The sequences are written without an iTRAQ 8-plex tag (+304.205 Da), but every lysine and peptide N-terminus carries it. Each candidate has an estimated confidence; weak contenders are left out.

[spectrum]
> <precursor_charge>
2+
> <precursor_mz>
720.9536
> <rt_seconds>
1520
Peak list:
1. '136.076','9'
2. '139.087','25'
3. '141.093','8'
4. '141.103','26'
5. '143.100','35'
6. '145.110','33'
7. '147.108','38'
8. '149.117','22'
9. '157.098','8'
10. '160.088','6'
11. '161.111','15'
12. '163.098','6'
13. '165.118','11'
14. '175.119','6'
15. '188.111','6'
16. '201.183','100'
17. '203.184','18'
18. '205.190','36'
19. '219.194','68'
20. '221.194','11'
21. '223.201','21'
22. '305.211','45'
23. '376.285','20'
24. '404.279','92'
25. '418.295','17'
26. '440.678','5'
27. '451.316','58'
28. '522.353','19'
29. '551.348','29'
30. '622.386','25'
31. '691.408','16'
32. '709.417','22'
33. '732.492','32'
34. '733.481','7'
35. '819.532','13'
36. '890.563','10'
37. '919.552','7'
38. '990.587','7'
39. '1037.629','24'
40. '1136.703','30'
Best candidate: VFASPLAK
How sure: 0.99
Monoisotopic mass: 1439.8962 Da
Error: -2.4 ppm
Intensity explained: 43%
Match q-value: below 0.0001
Order not shown by the fragments: P5-L6
Fragment assignments: {"intact tag": 305.211, "a1": 376.285, "b1": 404.279, "y1": 451.316, "y2": 522.353, "b2": 551.348, "b3": 622.386, "b4-H2O": 691.408, "b4": 709.417, "y4": 732.492, "y5": 819.532, "y6": 890.563, "b6": 919.552, "b7": 990.587, "y7": 1037.629}

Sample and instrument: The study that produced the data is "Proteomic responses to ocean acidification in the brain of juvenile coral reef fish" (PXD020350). The sample was taken from Acanthochromis polyacanthus. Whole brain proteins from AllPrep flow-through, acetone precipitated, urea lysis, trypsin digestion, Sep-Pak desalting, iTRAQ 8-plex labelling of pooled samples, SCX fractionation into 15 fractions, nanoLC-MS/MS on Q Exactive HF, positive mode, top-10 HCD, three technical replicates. Conditions of this sample: material: whole brain; time: juvenile, 5 weeks old; extract: protein, tryptic peptides, SCX fractionated; mixed channels: control and elevated CO2 (short-term, long-term, inter-generational) for sensitive and tolerant parental phenotypes. Digested with trypsin. Instrument of acquisition: Q Exactive HF.